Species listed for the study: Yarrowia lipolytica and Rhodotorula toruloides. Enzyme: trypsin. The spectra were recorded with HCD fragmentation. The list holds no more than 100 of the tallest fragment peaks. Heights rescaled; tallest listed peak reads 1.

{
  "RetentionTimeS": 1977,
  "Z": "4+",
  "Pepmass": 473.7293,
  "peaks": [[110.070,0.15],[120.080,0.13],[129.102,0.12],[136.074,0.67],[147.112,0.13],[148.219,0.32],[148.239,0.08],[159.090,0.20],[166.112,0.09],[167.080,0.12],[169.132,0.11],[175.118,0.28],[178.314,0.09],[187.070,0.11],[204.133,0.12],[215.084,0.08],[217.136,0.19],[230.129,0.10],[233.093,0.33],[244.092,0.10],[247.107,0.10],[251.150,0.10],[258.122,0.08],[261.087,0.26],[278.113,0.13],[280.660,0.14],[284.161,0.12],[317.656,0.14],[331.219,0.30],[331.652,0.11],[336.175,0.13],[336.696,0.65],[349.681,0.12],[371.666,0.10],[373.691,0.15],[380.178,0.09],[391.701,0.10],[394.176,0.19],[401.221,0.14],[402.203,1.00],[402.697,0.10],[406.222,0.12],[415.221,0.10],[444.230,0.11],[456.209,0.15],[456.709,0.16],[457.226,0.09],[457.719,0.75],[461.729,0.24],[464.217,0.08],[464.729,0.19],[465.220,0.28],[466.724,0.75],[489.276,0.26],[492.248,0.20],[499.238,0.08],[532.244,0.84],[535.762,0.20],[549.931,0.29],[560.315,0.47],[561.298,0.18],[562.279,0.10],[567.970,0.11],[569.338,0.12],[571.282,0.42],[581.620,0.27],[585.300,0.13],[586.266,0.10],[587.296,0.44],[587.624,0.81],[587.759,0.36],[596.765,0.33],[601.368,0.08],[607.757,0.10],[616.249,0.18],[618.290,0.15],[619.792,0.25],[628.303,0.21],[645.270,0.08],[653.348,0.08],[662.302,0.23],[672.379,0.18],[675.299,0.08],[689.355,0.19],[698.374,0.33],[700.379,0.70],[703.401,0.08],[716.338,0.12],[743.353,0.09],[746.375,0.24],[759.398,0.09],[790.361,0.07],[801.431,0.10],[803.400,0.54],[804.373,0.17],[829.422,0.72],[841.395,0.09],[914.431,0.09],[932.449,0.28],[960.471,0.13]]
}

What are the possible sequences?
MLREGLEMEGGEAGREK
Posterior probability: 0.99
Could also be: none in contention

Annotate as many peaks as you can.
129.102 (y1-H2O+); 147.112 (y1+); 187.070 (EG internal); 217.136 (a2+); 233.093 (EM-CO internal); 244.092 (EGG internal); 261.087 (EM internal); 280.660 (y5++); 336.175 (y6-H2O++); 373.691 (y7++); 402.203 (y8++); 457.719 (y9-H2O++); 466.724 (y9++); 489.276 (y4+); 532.244 (y10++); 549.931 (y15+++); 560.315 (y5+); 587.296 (b5+); 587.624 (y16+++); 587.759 (y11-H2O++); 596.765 (y11++); 689.355 (y6+); 700.379 (b6+); 746.375 (y7+); 801.431 (a7+); 803.400 (y8+); 829.422 (b7+); 914.431 (y9-H2O+); 932.449 (y9+); 960.471 (b8+)

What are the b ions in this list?
b5, b6, b7 and b8.